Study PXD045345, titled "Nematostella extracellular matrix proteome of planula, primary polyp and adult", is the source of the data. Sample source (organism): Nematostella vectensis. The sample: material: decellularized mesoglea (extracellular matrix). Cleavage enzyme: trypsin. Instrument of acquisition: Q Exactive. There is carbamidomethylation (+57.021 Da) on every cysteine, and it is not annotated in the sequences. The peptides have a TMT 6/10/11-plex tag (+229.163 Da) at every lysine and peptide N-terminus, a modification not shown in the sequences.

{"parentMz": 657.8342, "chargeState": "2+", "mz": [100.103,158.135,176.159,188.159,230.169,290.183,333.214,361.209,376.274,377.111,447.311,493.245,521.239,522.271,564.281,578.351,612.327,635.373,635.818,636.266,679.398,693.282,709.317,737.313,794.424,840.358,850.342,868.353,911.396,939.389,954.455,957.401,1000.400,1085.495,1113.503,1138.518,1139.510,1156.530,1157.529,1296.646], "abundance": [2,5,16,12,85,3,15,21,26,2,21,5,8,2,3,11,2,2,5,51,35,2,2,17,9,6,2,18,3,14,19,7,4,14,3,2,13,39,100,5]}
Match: MCDTMAK, 99%
Modified residues: only the fixed ones; Precursor error: -0.7 ppm; Backbone bonds with an ion: 6 of 6; Measured neutral mass: 1313.654 Da; Stretches of unproven order: none
Fragment ions: 230.169 is cleaved tag; 333.214 is a1; 361.209 is b1; 376.274 is y1; 377.111 is internal CDT; 447.311 is y2; 493.245 is a2; 521.239 is b2; 578.351 is y3; 636.266 is b3; 679.398 is y4; 709.317 is a4; 737.313 is b4; 794.424 is y5; 840.358 is a5; 850.342 is b5-H2O; 868.353 is b5; 911.396 is a6; 939.389 is b6; 954.455 is y6